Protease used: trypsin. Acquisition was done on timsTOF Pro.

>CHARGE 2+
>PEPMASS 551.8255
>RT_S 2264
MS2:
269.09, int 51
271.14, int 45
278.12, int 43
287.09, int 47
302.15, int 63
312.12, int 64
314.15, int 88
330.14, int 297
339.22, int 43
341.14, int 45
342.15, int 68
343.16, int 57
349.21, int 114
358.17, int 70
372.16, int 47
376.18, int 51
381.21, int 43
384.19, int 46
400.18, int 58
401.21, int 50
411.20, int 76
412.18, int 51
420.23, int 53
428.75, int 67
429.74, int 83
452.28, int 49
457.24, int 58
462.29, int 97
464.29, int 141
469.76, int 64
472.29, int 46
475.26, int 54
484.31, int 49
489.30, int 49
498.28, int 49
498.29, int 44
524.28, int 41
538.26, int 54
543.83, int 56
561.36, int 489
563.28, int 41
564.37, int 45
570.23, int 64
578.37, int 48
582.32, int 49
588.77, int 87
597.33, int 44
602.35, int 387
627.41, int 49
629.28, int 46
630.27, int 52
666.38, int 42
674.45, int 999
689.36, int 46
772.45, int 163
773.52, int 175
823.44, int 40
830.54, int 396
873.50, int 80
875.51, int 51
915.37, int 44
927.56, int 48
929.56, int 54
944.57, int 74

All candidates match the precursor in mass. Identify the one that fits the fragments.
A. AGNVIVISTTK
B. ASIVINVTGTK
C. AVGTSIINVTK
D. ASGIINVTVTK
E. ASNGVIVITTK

E, sequence ASNGVIVITTK. Looking at matched b and y ions, we get 1 for A, 2 for B, 1 for C, 1 for D and 8 for E.

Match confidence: very strong
Annotated peaks: 349.21 -> y3, 462.29 -> y4, 561.36 -> y5, 674.45 -> y6, 773.52 -> y7, 830.54 -> y8, 944.57 -> y9, 330.14 -> b4, 927.56 -> y9-NH3, 464.29 -> y9-NH3++, 312.12 -> b4-H2O, 411.20 -> b5-H2O, 412.18 -> b5-NH3, 524.28 -> b6-H2O, 302.15 -> a4, 271.14 -> NGV internal, 358.17 -> SNGV internal
Likely also present: ETTGILLNDK, 2+, precursor 552.30. Ions: 376.18 -> y3, 602.35 -> y5, 772.45 -> y7, 873.50 -> y8